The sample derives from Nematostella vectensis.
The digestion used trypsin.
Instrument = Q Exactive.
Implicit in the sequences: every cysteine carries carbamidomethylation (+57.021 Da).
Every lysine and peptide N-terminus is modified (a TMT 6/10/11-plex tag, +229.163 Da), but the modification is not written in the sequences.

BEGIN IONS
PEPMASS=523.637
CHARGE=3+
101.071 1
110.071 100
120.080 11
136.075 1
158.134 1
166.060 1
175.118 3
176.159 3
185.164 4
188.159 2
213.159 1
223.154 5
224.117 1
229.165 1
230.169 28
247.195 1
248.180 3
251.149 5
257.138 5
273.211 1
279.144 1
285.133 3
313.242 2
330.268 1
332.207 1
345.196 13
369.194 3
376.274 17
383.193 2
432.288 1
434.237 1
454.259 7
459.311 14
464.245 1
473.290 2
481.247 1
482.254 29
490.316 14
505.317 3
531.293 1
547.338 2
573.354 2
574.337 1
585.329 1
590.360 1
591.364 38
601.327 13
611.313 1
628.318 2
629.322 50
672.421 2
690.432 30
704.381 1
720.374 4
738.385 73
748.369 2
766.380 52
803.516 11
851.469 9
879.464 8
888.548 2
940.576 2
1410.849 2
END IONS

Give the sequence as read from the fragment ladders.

Precursor at m/z 523.637 and 3+, hence neutral mass 1567.889 Da.

Start at 19.018 (water plus a proton) and follow the y series from the C-terminus:
y1 376.274: +357.256 = K(+229.16)
y2 490.316: +114.042 = N
y3 591.364: +101.048 = T
y4 690.432: +99.068 = V
y5 803.516: +113.084 = L/I
y6 940.576: +137.060 = H
Mass difference, last y ion to MH+: 628.32 = a stretch of undetermined residues

b ions, from the N-terminus, starting at a proton (1.007):
b1 345.196: +344.189 = D with the terminal +229.16
b2 482.254: +137.058 = H
b3 629.322: +147.068 = F
b4 766.380: +137.058 = H
b5 879.464: +113.084 = L/I

Match = DHFHLVTNK, mass (calc.) = 1567.888 Da. Note that the steps do not separate L from I.

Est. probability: 99%
Annotated peaks: 110.071 is Imm-H; 738.385 is a(4)+; 766.380 is b(4)+; 629.322 is b(3)+; 591.364 is y(3)+; 690.432 is y(4)+; 482.254 is b(2)+; 230.169 is whole tag; 376.274 is y(1)+; 490.316 is y(2)+; 345.196 is b(1)+; 601.327 is a(3)+; 120.080 is Imm-F; 803.516 is y(5)+; 851.469 is a(5)+; 879.464 is b(5)+; 454.259 is a(2)+; 257.138 is internal HF-CO; 223.154 is internal HL-CO; 251.149 is internal HL; 185.164 is internal LV-CO; 285.133 is internal HF; 940.576 is y(6)+; 748.369 is b(4)-H2O+; 473.290 is y(2)-NH3+; 573.354 is y(3)-H2O+; 672.421 is y(4)-H2O+; 611.313 is b(3)-H2O+; 213.159 is internal LV; 531.293 is b(7)-H2O++; 574.337 is y(3)-NH3+; 464.245 is b(2)-H2O+